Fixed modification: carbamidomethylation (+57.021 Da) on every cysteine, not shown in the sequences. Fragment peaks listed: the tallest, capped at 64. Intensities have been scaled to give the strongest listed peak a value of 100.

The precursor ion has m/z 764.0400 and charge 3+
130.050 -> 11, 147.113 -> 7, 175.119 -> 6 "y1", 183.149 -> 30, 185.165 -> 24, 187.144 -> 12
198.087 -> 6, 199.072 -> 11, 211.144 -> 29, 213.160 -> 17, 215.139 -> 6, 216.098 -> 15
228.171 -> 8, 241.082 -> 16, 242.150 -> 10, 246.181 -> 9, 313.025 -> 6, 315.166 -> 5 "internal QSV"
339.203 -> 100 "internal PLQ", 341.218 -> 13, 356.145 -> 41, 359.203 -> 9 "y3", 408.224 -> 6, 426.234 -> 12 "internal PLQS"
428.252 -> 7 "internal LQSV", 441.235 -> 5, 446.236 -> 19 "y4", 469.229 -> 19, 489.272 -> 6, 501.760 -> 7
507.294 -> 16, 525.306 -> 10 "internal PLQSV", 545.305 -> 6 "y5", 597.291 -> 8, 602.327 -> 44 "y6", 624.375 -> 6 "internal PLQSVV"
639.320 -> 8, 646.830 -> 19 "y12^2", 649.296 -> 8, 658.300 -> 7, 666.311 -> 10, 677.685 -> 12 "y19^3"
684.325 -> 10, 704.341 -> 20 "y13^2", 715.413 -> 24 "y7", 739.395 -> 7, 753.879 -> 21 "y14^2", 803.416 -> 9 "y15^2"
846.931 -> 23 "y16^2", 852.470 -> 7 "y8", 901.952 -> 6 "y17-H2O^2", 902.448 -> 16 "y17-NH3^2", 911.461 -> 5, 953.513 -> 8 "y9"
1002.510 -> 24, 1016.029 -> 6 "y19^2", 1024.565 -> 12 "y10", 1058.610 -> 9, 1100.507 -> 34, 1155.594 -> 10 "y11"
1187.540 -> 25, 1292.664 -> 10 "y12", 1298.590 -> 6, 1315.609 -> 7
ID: [+43.0058]-SEPLQSVVDHMATHLGVSPSR
Assignment confidence: high
Modifications: carbamylation on the N-terminus
Chemical formula: C96H156N30O33S
Theoretical neutral mass: 2289.1172 Da
Backbone bonds with an ion: 16 of 20
Precursor neutral mass: 2289.098 Da
Residues the ladder does not order: S1-E2, P3-Q5, P19-S20

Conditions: Biological source: Homo sapiens. MS/MS fragmentation: HCD.